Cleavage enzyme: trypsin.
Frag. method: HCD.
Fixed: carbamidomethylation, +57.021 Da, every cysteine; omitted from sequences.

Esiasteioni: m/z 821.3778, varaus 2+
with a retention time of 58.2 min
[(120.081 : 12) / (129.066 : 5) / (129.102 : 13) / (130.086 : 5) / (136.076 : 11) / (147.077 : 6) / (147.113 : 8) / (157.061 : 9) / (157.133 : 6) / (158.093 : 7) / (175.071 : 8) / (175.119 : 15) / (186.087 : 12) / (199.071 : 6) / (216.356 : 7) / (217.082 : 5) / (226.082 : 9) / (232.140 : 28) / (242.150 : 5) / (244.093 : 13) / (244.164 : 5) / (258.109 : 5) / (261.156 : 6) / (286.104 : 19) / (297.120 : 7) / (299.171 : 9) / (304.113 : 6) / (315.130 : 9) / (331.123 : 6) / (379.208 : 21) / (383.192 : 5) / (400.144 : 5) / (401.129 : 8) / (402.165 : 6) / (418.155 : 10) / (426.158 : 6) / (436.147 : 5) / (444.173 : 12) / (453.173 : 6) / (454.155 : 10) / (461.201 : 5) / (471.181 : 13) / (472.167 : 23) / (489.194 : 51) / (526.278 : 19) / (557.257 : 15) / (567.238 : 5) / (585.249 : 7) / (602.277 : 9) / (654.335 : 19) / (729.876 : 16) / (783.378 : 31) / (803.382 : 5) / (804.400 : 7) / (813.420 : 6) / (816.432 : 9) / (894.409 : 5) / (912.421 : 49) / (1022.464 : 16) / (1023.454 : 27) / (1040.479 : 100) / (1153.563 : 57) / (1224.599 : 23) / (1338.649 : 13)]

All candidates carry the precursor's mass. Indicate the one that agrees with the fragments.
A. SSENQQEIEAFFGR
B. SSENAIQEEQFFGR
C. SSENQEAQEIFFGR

SSENAIQEEQFFGR, listed as B.

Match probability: 0.99
What each peak is: immonium F 120.081; a2 147.077; b2-H2O 157.061; y1-NH3 158.093; b2 175.071; y1 175.119; internal NA 186.087; internal SE-H2O 199.071; internal SE 217.082; internal EN-H2O 226.082; y2 232.140; internal IQ 242.150; internal EN 244.093; internal QE 258.109; b3-H2O 286.104; internal ENA-H2O 297.120; internal NAI 299.171; b3 304.113; internal ENA 315.130; internal SEN 331.123; y3 379.208; b4-H2O 400.144; b4-NH3 401.129; b4 418.155; a5 461.201; b5-H2O 471.181; b5-NH3 472.167; b5 489.194; y4 526.278; b6-NH3 585.249; b6 602.277; y5 654.335; y6 783.378; y7-H2O 894.409; y7 912.421; y8-H2O 1022.464; y8-NH3 1023.454; y8 1040.479; y9 1153.563; y10 1224.599; y11 1338.649